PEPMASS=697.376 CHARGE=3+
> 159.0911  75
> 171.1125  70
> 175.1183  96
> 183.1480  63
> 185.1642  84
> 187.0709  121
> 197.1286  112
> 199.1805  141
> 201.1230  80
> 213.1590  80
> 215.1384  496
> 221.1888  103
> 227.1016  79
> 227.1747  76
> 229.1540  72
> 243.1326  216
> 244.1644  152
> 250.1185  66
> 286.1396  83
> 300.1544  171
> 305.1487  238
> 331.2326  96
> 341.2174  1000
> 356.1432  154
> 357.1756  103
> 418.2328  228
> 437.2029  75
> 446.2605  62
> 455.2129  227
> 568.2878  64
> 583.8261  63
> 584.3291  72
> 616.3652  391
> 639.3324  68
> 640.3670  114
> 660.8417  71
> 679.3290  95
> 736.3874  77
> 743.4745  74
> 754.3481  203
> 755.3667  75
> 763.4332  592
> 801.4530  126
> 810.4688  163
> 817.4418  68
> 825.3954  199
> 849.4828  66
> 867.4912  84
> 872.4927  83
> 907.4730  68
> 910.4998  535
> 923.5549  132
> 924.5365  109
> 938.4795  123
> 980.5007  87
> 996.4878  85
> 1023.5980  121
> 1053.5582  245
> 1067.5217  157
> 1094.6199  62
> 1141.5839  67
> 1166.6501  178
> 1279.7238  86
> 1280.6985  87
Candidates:
#1 EIPEEVLADALFFGLDAIK (very strong)
Modified residues: none | Intensity explained: 39% | Bonds covered: 9 of 18 | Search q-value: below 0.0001 | Protein match: Polyribonucleotide nucleotidyltransferase (pnp, O66593) | Position in protein: 195-213 | Measured neutral mass: 2089.106 Da
Peak identities:
> 159.0911  75 "?"
> 171.1125  70 "?"
> 175.1183  96 "?"
> 183.1480  63 "?"
> 185.1642  84 "?"
> 187.0709  121 "?"
> 197.1286  112 "?"
> 199.1805  141 "?"
> 201.1230  80 "?"
> 213.1590  80 "?"
> 215.1384  496 "a2"
> 221.1888  103 "?"
> 227.1016  79 "?"
> 227.1747  76 "?"
> 229.1540  72 "?"
> 243.1326  216 "b2"
> 244.1644  152 "?"
> 250.1185  66 "?"
> 286.1396  83 "GLD internal"
> 300.1544  171 "LAD internal"
> 305.1487  238 "?"
> 331.2326  96 "y3"
> 341.2174  1000 "?"
> 356.1432  154 "PEE internal"
> 357.1756  103 "GLDA internal"
> 418.2328  228 "?"
> 437.2029  75 "?"
> 446.2605  62 "y4"
> 455.2129  227 "PEEV internal"
> 568.2878  64 "?"
> 583.8261  63 "?"
> 584.3291  72 "?"
> 616.3652  391 "y6"
> 639.3324  68 "PEEVLA internal"
> 640.3670  114 "?"
> 660.8417  71 "?"
> 679.3290  95 "b6-H2O"
> 736.3874  77 "?"
> 743.4745  74 "?"
> 754.3481  203 "?"
> 755.3667  75 "?"
> 763.4332  592 "y7"
> 801.4530  126 "?"
> 810.4688  163 "?"
> 817.4418  68 "?"
> 825.3954  199 "?"
> 849.4828  66 "?"
> 867.4912  84 "?"
> 872.4927  83 "?"
> 907.4730  68 "?"
> 910.4998  535 "y8"
> 923.5549  132 "?"
> 924.5365  109 "?"
> 938.4795  123 "?"
> 980.5007  87 "?"
> 996.4878  85 "b9"
> 1023.5980  121 "?"
> 1053.5582  245 "?"
> 1067.5217  157 "b10"
> 1094.6199  62 "y10"
> 1141.5839  67 "?"
> 1166.6501  178 "?"
> 1279.7238  86 "?"
> 1280.6985  87 "y12"

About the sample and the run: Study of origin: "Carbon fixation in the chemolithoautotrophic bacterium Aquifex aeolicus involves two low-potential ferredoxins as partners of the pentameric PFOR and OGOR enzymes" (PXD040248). Organism(s): Aquifex aeolicus. The protease used was trypsin. The peptide ions were fragmented by HCD; the mass spectrometer was Q Exactive.